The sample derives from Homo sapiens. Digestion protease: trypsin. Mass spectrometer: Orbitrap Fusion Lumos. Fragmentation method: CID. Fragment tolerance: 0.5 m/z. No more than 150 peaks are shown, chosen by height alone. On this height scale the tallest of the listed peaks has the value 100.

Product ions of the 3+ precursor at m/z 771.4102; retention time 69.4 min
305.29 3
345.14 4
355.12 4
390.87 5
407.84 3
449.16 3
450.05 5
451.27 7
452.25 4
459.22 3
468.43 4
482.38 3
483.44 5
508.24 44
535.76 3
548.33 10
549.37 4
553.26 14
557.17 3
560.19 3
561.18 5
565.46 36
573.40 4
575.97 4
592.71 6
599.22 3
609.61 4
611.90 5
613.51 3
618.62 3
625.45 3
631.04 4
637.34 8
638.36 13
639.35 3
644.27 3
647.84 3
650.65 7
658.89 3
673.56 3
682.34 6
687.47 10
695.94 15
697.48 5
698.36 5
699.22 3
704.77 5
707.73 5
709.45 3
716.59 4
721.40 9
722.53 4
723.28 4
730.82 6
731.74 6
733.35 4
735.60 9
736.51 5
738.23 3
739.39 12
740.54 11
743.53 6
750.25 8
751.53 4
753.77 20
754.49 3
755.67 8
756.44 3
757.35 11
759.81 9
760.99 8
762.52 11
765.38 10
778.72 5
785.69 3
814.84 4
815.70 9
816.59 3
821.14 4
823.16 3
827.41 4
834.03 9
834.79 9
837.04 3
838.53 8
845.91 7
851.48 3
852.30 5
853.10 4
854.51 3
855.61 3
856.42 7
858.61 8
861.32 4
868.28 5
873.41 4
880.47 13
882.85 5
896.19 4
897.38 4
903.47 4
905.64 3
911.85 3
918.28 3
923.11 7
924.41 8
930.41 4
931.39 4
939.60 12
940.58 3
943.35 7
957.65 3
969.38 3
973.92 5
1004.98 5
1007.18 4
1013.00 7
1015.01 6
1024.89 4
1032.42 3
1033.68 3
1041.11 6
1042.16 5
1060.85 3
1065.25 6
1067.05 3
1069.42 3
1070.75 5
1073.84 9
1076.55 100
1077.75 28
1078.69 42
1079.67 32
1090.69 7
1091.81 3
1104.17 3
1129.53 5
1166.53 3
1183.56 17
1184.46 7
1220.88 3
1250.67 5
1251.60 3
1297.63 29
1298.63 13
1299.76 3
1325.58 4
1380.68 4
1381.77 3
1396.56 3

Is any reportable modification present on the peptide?
Affirmative: a TMTpro tag on the N-terminus and a TMTpro tag on K2.

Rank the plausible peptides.
[TMTpro]-YK[TMTpro]DNPFSLGESFGSR, probability 0.99

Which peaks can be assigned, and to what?
508.24 b3^2, 553.26 y5, 565.46 b4^2, 682.34 y6, 687.47 b6^2, 739.39 y7, 765.38 precursor-H2O^3, 880.47 b10^2, 924.41 b11^2, 939.60 y9, 940.58 y9 isotope, 1183.56 y11, 1184.46 y11 isotope, 1297.63 y12, 1298.63 y12 isotope

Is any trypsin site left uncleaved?
Cleavage was missed after K2, for a total of 1.

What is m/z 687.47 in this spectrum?
For m/z 687.47, the assignment is b6^2: the first 6 residues (YKDNPF), charge 2+.

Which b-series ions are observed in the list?
b3, b4, b6, b10 and b11.